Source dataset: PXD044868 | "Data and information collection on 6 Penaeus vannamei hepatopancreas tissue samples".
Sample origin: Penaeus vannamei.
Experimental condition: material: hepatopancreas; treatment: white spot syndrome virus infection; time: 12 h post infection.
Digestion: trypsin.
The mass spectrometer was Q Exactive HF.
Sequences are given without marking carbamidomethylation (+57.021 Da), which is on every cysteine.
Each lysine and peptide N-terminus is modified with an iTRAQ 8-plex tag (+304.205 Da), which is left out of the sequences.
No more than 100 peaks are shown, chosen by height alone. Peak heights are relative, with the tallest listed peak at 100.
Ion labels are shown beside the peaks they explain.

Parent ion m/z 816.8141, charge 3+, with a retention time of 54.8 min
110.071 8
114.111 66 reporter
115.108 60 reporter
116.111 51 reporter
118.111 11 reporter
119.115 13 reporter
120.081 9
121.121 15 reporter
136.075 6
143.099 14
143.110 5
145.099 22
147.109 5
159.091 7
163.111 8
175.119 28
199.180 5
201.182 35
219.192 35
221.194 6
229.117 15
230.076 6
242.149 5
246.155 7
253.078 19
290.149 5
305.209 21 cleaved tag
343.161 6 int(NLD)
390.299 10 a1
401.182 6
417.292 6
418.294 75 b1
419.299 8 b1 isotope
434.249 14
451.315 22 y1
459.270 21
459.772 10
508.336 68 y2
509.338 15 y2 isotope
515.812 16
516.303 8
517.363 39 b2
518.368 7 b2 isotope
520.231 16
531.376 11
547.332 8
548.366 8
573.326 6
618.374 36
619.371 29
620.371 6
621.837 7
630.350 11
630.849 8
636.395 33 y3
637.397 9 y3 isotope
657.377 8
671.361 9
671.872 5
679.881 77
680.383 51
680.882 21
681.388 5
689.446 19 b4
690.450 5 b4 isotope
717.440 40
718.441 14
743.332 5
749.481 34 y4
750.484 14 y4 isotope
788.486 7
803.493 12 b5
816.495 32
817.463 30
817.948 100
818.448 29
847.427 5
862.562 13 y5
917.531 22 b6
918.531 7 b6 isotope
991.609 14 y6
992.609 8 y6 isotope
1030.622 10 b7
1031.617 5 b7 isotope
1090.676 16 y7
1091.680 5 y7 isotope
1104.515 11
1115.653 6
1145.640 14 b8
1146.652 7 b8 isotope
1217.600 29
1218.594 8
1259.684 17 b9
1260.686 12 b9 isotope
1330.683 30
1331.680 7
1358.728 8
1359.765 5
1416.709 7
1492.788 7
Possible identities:
  IVTANNLDNVVEIIQGK [0.99]
From protein: type I protein arginine methyltransferase (C7M84_000925, A0A423TV72) | Location: 100-116 | Neutral mass: 2447.420 Da | Order taken from the database: T3-A4